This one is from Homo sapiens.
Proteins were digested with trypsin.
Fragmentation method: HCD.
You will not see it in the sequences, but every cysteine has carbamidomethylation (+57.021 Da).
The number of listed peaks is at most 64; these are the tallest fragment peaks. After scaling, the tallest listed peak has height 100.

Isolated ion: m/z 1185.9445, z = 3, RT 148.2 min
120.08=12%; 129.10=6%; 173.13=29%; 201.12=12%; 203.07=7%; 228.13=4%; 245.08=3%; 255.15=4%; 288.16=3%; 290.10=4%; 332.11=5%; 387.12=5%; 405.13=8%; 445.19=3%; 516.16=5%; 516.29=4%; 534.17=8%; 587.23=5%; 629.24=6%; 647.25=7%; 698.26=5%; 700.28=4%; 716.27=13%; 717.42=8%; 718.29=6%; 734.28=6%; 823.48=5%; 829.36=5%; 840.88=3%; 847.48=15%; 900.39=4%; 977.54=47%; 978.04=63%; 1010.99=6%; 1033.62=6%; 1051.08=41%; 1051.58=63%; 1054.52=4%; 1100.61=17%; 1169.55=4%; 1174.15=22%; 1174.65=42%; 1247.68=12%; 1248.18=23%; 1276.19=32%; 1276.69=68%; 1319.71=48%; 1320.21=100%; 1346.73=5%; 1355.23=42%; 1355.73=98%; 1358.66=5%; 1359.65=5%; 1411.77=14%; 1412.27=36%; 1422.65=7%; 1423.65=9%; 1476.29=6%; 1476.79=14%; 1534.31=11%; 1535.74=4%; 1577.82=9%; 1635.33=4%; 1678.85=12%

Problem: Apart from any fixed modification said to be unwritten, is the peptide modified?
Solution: None.

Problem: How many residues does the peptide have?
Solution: 31 residues long.

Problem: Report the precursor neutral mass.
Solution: It is 3554.812 Da, since (m/z − 1.00728) × 3 gives that value.

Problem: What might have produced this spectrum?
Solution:
* SISDSDELASGFFVFPYPYPFRPLPPIPFPR: secure

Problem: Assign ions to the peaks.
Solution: {"y4": 516.29, "y7": 823.48, "y9": 1033.62, "y12 2+": 717.42, "y14 2+": 847.48, "y16 2+": 977.54, "y17 2+": 1051.08, "y18 2+": 1100.61, "y19 2+": 1174.15, "y20 2+": 1247.68, "y21 2+": 1276.19, "y22 2+": 1319.71, "y23 2+": 1355.23, "y24 2+": 1411.77, "y25 2+": 1476.29, "b2": 201.12, "b3": 288.16, "b7": 734.28, "y2-NH3": 255.15, "b6-H2O": 587.23, "b7-H2O": 716.27, "b8-H2O": 829.36, "b9-H2O": 900.39, "b24-NH3 2+": 1358.66, "a2": 173.13, "internal SDS": 290.10, "internal SDE": 332.11, "internal SDSD": 405.13, "internal SDEL": 445.19, "Imm-F": 120.08, "y16 2+ isotope": 978.04, "y17 2+ isotope": 1051.58, "y19 2+ isotope": 1174.65, "y20 2+ isotope": 1248.18, "y21 2+ isotope": 1276.69, "y22 2+ isotope": 1320.21, "y23 2+ isotope": 1355.73, "y24 2+ isotope": 1412.27, "y25 2+ isotope": 1476.79}

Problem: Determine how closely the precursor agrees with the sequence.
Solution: Error +5.7 ppm vs. calculated m/z 1185.9378.

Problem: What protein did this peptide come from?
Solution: Follicular dendritic cell secreted peptide (FDCSP, Q8NFU4), residues 30 to 60.

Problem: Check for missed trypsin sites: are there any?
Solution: None.

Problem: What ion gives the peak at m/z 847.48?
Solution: What appears at m/z 847.48 is y14 2+, namely the last 14 residues (PYPFRPLPPIPFPR), charge 2+.